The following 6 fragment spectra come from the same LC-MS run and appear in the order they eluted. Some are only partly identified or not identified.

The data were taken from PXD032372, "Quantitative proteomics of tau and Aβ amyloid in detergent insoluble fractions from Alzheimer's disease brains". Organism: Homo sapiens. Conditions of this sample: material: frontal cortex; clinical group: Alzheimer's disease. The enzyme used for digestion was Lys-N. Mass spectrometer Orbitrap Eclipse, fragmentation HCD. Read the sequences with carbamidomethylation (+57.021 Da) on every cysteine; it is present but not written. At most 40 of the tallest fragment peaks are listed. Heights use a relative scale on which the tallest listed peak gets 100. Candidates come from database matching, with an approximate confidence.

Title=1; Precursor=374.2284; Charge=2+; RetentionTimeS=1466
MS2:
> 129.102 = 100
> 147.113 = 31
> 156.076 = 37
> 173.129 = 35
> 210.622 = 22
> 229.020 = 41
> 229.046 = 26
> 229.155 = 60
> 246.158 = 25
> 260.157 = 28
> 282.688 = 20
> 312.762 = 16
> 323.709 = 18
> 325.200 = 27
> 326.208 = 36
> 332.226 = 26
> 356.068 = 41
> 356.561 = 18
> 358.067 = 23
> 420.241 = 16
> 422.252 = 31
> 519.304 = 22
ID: KHGVPPL, long shot, 25%; RPAPPPI, long shot, 15%
Annotated peaks for the first candidate: 229.155 (y2), 326.208 (y3), 422.252 (b4), 260.157 (b5 2+), 519.304 (b5)

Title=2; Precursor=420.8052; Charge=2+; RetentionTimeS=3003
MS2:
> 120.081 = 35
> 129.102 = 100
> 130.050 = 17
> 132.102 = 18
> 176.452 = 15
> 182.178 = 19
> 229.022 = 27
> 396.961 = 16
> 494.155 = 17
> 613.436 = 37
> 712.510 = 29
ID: KVVRLLL, toss-up, 60%; KVLLVRL, long shot, 25%
Annotated peaks for the first candidate: 613.436 (y5), 712.510 (y6), 132.102 (y1)

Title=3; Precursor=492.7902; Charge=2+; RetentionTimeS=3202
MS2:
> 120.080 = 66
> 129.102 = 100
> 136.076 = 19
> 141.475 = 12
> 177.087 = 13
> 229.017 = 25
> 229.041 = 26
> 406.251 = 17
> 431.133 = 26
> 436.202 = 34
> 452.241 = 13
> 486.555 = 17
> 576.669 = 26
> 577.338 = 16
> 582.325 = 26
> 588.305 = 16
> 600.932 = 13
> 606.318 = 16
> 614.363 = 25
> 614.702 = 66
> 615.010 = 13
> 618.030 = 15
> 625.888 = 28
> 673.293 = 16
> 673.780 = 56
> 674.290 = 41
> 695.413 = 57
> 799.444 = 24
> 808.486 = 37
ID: KPENLLLAS, very likely, 85%
Precursor error: +0.7 ppm
Residues whose order the peaks leave open: K1-L5, A8-S9
Annotated peaks: 695.413 (b6), 808.486 (b7), 582.325 (b5), 177.087 (y2)

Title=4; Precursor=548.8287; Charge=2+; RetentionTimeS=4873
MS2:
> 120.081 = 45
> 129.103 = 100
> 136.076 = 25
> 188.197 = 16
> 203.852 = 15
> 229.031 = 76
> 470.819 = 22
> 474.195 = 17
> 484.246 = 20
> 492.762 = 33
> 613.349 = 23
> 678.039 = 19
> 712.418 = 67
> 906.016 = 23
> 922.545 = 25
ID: KAWGAVVPLVG, very likely, 90%
Precursor error: -1.1 ppm
Residues whose order the peaks leave open: K1-V6, P8-L9, V10-G11
Annotated peaks: 712.418 (b7), 922.545 (b9), 613.349 (b6)

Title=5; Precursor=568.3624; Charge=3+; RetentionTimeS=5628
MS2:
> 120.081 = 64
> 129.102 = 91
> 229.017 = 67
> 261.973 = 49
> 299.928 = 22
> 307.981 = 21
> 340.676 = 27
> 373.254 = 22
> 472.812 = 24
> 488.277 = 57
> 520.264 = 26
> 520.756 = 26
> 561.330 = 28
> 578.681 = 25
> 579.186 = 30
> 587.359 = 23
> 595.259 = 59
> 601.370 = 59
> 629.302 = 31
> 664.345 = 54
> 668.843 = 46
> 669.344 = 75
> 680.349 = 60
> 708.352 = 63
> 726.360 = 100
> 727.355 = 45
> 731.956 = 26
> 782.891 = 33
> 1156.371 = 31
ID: no confident match

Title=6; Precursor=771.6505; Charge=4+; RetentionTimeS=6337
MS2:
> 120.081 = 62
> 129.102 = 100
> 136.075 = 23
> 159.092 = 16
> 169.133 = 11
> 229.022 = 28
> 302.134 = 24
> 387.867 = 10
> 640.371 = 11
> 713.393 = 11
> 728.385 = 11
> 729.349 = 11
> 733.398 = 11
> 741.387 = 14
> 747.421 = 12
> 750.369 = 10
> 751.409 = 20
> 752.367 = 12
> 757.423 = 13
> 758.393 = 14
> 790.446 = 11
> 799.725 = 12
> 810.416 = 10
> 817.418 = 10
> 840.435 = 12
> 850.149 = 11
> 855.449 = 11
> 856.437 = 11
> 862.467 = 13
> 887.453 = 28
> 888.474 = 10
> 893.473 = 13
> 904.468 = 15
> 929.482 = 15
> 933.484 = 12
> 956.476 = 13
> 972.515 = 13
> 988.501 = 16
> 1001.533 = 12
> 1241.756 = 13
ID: KVGEATETALTCLVEKMNVFDTELKGLS, toss-up, 60%
Annotated peaks: 120.081 (imm(F)), 887.453 (b9), 302.134 (int EAT), 988.501 (b18 2+), 741.387 (y13 2+), 862.467 (y8), 747.421 (y7), 728.385 (b14-H2O 2+), 856.437 (b23 3+), 855.449 (y15 2+)